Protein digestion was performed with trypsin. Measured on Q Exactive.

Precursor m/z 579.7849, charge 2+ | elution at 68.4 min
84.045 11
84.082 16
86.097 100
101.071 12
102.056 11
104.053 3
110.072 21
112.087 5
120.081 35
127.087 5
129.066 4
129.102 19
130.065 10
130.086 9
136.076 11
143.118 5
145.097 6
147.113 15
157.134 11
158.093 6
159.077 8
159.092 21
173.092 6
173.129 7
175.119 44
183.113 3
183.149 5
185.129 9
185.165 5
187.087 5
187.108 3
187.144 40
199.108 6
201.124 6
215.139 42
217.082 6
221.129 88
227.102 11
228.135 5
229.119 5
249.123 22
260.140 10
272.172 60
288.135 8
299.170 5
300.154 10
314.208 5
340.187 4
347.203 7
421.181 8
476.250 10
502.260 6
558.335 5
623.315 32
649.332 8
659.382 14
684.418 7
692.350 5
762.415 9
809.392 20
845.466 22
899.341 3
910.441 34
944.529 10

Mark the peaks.
221.13 is a2 | 175.12 is y1 | 120.08 is Imm-F | 910.44 is y7 | 623.32 is y5 | 249.12 is b2 | 159.09 is Imm-W | 809.39 is y6 | 84.05 is Imm-E-H2O | 102.06 is Imm-E | 476.25 is y4 | 347.20 is y3 | 158.09 is y1-NH3 | 112.09 is Imm-R-NH3

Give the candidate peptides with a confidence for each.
{"TFTWFETAR": "high, 99%"}

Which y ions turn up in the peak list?
y1, y3, y4, y5, y6 and y7.